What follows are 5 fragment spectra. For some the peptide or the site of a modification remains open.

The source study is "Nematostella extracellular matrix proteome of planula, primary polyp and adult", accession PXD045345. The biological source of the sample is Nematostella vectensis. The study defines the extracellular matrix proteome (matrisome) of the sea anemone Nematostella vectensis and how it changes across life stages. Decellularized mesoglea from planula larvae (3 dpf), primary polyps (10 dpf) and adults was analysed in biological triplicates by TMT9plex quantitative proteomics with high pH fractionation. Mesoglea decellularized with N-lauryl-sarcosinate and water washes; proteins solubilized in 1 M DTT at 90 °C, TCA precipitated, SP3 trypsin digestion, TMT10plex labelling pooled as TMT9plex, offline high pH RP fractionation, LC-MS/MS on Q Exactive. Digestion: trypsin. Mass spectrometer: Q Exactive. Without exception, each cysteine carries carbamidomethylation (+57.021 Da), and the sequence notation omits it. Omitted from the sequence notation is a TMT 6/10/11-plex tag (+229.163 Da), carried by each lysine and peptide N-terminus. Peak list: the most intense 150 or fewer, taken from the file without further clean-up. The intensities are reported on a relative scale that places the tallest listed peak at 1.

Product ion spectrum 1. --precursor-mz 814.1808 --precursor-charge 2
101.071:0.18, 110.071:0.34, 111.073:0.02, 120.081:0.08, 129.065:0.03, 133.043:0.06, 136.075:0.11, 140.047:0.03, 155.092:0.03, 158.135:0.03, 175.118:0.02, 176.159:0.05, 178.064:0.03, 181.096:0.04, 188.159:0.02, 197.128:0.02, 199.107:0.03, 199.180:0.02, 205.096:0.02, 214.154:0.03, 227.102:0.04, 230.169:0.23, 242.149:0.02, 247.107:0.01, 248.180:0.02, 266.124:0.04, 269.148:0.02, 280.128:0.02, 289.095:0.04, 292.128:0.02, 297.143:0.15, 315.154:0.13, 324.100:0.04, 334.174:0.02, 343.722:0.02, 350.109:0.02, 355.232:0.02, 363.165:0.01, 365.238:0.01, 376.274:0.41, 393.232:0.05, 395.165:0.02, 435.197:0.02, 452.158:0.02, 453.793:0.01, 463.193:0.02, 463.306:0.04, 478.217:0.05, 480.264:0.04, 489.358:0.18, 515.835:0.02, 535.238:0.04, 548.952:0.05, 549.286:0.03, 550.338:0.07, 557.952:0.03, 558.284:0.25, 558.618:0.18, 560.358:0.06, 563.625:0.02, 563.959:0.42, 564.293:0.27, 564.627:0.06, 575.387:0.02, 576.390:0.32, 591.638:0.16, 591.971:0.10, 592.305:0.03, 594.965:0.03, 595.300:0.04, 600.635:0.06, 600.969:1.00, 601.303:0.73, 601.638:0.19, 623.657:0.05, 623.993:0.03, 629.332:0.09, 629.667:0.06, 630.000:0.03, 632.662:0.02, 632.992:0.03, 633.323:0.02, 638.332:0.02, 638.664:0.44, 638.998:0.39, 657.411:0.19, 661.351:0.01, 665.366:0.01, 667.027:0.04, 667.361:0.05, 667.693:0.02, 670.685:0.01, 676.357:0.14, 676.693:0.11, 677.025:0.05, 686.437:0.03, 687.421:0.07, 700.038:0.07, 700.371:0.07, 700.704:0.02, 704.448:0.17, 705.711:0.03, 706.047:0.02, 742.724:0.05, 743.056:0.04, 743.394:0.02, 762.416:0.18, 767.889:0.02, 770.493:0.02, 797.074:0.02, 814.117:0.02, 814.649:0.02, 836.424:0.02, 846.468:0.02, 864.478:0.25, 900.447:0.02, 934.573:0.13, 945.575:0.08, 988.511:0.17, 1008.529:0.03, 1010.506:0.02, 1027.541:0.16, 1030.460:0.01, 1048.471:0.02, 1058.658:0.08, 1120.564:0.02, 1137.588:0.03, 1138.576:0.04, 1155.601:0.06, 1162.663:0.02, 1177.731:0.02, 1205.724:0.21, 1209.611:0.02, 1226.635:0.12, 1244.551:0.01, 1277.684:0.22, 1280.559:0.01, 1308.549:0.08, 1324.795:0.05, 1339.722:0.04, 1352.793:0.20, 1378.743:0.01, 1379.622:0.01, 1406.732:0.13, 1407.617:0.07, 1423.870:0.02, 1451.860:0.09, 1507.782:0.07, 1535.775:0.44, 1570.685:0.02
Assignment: no reliable match

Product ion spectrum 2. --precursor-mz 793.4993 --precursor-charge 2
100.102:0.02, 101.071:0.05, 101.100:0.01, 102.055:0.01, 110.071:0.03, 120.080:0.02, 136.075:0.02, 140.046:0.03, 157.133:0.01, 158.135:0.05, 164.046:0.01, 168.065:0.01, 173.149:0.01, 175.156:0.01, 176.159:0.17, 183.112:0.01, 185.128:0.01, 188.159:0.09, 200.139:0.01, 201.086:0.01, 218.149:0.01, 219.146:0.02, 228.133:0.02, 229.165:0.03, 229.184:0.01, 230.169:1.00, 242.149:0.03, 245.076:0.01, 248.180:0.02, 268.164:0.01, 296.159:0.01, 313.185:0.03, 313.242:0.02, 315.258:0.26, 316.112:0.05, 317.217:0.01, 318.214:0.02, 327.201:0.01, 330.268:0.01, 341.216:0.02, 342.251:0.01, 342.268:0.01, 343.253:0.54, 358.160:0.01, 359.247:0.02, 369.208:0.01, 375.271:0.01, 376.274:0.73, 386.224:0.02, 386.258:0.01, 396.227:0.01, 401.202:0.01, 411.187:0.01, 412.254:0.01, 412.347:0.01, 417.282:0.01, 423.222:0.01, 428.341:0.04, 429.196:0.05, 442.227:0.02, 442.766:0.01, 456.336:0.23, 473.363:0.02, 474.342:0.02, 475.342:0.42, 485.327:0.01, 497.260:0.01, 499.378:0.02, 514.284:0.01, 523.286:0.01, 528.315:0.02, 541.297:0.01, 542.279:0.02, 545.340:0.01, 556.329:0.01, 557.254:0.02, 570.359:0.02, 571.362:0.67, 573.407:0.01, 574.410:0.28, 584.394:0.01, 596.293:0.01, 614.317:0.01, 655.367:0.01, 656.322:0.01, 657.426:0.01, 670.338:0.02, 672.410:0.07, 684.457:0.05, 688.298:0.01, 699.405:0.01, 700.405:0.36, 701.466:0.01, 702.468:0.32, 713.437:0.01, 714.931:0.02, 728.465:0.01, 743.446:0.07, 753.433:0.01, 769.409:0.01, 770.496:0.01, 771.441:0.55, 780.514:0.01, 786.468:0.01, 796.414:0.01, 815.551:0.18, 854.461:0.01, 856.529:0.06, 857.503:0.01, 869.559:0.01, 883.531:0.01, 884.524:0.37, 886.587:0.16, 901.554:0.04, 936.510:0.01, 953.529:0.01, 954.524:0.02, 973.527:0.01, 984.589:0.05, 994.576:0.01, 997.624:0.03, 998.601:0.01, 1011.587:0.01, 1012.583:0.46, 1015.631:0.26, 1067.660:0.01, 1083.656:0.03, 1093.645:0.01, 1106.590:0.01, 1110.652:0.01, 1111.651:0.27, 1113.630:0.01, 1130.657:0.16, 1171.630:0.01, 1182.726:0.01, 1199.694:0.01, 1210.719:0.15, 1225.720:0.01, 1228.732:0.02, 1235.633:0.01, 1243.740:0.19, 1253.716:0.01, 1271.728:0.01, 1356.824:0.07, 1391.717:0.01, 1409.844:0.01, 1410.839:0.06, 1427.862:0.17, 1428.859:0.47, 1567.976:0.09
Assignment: IIDLTPTQVK
Assignment confidence: 70%
Other possibilities: nothing close
Interpreted peaks: 101.071: immonium Q | 200.139: internal QV-CO | 228.133: internal QV | 230.169: intact tag | 315.258: a1 | 343.253: b1 | 359.247: y1-NH3 | 376.274: y1 | 428.341: a2 | 456.336: b2 | 475.342: y2 | 571.362: b3 | 997.624: y7-H2O | 998.601: y7-NH3 | 1015.631: y7 | 1083.656: a8 | 1093.645: b8-H2O | 1111.651: b8 | 1113.630: y8-NH3 | 1130.657: y8 | 1182.726: a9 | 1210.719: b9 | 1225.720: y9-H2O | 1243.740: y9

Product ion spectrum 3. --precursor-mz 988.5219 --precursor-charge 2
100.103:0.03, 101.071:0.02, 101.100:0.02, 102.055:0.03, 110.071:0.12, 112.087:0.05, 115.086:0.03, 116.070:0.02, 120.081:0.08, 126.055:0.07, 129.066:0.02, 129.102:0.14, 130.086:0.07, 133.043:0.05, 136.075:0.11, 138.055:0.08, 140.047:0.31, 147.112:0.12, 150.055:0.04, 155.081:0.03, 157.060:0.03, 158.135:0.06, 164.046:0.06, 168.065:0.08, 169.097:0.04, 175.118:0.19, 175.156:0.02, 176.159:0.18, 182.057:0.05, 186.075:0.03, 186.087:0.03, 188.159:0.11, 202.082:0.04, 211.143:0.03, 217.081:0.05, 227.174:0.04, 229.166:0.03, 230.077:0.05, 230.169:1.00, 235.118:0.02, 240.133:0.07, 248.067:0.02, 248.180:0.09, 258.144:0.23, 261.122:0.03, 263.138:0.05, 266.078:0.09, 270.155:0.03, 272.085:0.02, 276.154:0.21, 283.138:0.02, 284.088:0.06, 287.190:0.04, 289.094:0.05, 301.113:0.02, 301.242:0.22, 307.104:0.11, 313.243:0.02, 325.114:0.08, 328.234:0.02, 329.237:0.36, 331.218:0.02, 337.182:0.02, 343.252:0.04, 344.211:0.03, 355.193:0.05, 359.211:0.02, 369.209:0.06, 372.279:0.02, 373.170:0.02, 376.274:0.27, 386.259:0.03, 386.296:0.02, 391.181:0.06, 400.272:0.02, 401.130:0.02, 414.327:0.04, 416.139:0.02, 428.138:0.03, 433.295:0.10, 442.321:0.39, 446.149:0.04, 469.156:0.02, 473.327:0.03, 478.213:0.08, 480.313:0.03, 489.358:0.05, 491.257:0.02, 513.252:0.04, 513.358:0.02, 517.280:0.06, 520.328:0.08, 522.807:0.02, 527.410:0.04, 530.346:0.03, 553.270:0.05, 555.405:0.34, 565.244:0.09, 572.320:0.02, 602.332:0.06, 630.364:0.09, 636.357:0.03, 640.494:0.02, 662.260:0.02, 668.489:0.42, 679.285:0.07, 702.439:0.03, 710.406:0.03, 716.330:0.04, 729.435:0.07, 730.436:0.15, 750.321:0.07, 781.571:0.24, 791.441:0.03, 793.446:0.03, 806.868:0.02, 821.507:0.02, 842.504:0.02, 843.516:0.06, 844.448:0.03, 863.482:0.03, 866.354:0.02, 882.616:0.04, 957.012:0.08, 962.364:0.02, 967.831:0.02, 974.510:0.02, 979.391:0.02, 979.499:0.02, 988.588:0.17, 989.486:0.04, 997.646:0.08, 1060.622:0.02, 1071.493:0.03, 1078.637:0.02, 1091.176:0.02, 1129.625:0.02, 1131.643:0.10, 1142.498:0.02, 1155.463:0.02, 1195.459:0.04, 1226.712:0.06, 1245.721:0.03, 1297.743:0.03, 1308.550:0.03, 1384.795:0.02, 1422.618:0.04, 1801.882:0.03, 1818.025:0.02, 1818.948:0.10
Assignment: no confident match

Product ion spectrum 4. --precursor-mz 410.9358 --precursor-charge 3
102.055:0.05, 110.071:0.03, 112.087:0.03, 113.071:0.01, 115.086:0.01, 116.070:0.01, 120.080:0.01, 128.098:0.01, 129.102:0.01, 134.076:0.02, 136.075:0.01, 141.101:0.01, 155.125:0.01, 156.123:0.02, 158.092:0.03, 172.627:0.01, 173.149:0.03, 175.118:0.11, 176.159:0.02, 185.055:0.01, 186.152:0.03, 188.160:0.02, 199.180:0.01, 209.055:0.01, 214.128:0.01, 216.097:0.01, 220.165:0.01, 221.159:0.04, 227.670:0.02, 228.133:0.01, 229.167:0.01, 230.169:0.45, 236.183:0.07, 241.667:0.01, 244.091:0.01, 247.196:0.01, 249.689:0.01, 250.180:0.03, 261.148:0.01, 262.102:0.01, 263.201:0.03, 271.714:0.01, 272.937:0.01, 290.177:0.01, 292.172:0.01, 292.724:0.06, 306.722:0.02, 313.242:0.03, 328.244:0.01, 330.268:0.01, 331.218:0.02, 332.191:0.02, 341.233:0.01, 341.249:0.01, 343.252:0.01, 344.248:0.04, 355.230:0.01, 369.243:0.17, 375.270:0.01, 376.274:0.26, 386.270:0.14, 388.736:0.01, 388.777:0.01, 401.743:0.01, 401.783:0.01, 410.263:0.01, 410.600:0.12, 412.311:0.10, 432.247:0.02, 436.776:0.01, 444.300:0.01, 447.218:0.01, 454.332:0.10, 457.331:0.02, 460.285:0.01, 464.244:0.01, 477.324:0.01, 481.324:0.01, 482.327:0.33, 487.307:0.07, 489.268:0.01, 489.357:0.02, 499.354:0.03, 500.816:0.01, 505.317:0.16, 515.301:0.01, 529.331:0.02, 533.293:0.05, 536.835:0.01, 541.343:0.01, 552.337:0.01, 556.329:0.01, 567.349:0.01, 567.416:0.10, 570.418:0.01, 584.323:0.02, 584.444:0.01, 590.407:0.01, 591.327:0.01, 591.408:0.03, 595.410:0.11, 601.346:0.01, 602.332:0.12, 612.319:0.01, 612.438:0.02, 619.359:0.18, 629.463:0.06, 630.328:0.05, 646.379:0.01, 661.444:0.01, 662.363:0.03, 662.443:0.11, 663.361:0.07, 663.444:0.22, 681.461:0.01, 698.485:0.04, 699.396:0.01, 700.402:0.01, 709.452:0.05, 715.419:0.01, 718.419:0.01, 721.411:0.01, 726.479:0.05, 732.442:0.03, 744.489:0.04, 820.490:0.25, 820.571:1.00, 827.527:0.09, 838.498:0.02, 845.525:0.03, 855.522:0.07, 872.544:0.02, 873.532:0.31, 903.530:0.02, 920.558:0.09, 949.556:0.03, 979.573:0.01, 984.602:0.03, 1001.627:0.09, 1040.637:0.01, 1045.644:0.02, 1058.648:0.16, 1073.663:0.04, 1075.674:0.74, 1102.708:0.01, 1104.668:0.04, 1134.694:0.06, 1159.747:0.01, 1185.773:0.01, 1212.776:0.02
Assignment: LVGLNEK
Assignment confidence: 30%
Other possibilities: nothing close
Interpreted peaks: 102.055: immonium E | 230.169: intact tag | 343.252: b1 | 376.274: y1 | 481.324: b3-H2O | 487.307: y2-H2O | 499.354: b3 | 505.317: y2 | 601.346: y3-H2O | 602.332: y3-NH3 | 612.438: b4 | 619.359: y3 | 709.452: b5-NH3 | 715.419: y4-NH3 | 726.479: b5 | 732.442: y4 | 827.527: a6 | 838.498: b6-NH3 | 855.522: b6

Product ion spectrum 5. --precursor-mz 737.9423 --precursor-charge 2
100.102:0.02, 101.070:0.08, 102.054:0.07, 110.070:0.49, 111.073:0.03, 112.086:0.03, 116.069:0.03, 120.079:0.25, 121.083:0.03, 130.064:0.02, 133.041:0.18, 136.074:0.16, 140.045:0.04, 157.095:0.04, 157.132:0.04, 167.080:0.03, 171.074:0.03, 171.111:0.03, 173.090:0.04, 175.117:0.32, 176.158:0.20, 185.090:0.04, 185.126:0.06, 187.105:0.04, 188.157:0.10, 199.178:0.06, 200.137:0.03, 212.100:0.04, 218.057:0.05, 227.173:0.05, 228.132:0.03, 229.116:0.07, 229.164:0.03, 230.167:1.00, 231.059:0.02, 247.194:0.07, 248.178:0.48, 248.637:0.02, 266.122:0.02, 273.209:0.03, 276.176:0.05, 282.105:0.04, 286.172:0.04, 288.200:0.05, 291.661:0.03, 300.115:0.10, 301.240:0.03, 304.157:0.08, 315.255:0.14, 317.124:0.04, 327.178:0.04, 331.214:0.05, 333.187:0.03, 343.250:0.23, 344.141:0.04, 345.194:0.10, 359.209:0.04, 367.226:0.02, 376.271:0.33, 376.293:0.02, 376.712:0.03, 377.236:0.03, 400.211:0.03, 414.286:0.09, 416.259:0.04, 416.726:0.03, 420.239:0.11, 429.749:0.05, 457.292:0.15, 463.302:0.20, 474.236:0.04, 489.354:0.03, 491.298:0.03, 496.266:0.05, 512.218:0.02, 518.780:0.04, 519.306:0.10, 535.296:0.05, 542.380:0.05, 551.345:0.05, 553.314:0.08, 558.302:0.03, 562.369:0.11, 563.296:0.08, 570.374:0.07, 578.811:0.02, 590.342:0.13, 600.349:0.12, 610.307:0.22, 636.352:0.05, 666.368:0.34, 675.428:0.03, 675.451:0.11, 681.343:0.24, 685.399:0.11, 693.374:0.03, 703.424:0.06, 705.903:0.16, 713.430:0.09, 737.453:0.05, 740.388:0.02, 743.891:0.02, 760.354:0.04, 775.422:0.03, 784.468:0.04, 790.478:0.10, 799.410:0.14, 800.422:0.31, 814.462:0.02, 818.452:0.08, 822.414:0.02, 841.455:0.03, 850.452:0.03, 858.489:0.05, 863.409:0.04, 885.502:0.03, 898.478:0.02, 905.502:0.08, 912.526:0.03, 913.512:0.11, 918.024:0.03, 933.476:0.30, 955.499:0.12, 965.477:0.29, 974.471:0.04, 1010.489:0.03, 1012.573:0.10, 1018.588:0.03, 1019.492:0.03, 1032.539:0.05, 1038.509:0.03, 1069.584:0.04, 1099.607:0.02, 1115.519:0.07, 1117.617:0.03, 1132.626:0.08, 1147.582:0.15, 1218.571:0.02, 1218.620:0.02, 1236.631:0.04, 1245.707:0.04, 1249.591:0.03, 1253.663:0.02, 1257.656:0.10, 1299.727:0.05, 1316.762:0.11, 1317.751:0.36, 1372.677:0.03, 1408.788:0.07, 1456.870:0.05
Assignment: no reliable match